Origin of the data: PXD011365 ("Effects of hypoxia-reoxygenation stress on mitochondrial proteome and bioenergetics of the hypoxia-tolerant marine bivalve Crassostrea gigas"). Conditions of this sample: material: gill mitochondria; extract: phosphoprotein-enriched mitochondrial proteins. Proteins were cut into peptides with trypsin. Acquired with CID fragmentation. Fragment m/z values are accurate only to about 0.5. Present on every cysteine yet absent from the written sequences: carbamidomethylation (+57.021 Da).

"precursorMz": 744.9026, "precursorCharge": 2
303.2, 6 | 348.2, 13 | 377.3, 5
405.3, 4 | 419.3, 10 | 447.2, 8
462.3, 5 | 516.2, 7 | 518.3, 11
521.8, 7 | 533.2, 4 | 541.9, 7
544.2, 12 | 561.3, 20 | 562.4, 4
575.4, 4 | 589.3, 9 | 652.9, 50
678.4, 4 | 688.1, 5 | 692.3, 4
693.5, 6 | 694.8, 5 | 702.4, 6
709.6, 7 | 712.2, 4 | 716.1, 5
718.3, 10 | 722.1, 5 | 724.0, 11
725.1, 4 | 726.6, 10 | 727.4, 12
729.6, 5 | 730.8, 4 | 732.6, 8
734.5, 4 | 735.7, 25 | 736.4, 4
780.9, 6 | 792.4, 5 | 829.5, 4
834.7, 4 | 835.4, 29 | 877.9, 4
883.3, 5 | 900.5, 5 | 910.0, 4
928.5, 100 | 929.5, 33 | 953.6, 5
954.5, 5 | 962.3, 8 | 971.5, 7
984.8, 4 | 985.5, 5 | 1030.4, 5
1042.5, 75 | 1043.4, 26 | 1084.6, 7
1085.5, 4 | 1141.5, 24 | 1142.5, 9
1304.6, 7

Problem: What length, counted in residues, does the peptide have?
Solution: Residue count: 13.

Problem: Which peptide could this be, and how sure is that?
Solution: LAYVNPELALEEK
Estimated probability: 0.99

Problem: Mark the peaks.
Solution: y3 405.3 | y4 518.3 | y5 589.3 | y6 702.4 | y8 928.5 | y9 1042.5 | y9 2+ 521.8 | y10 1141.5 | y11 1304.6 | y11 2+ 652.9 | b3 348.2 | b4 447.2 | b5 561.3 | b8 900.5 | b9 971.5 | b10 1084.6 | b5-NH3 544.2 | b9-H2O 953.6 | b9-NH3 954.5 | a4 419.3 | a5 533.2 | p-H2O 2+ 735.7 | b5 M+1 562.4 | y8 M+1 929.5 | y9 M+1 1043.4 | b10 M+1 1085.5 | y10 M+1 1142.5

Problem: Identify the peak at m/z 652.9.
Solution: The ion at m/z 652.9 is y11 2+, corresponding to the last 11 residues (YVNPELALEEK), charge 2+.

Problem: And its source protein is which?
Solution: Stress-induced-phosphoprotein 1 (A0A8W8I6N1), residues 393 to 405 (not unique: other genes encoding it, 4).